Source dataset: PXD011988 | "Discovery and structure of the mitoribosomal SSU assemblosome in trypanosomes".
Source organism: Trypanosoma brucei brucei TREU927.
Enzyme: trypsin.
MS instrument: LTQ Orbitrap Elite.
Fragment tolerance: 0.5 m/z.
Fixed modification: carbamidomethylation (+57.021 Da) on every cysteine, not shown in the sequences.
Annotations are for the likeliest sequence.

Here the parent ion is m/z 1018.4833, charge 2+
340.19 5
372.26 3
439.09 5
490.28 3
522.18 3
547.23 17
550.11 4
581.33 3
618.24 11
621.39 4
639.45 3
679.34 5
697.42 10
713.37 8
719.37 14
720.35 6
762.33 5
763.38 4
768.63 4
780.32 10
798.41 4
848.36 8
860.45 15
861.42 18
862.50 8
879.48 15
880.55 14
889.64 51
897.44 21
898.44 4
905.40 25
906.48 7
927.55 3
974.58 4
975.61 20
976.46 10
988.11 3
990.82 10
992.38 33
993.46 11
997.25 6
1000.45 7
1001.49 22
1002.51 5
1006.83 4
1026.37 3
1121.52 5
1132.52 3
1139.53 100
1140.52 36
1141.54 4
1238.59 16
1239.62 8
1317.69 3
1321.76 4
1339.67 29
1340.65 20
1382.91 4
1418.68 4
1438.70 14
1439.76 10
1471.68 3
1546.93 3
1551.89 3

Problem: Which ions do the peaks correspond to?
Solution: y(6) 490.28 | y(7) +G 547.23 | y(8) +A 618.24 | y(9) +T 719.37 | y(10) +E 848.36 | y(11) +G 905.40 | y(12) +S 992.38 | y(13) +F 1139.53 | y(14) +V 1238.59 | y(15) +T 1339.67 | y(16) +V 1438.70 | y(17) +I 1551.89 | y(19)(2+) +PE 889.64 | b(6) 697.42 | b(7) +T 798.41 | b(8) +V 897.44 | b(12) 1317.69 | b(13) +T 1418.68 | y(12)-H2O 974.58 | y(13)-H2O 1121.52 | y(15)-H2O 1321.76 | b(6)-H2O 679.34 | b(7)-H2O 780.32 | b(8)-H2O 879.48 | b(14)-H2O 1471.68 | y(9) isotope 720.35 | b(8) isotope 898.44 | y(11) isotope 906.48 | y(12) isotope 993.46 | y(13) isotope 1140.52 | y(14) isotope 1239.62 | y(15) isotope 1340.65 | y(16) isotope 1439.76

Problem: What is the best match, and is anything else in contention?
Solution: EEPEIVTVFSGETAGGGGSGR (confidence 0.99)

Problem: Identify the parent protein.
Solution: Uncharacterized protein (Tb07.27E10.570, Q57ZG1), residues 1977 to 1997.

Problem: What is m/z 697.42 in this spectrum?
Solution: The ion b(6) gives the peak at m/z 697.42; it corresponds to the first 6 residues (EEPEIV), charge 1+.

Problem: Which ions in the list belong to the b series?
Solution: b6, b7, b8, b12 and b13.

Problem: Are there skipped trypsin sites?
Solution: Missed cleavages: none.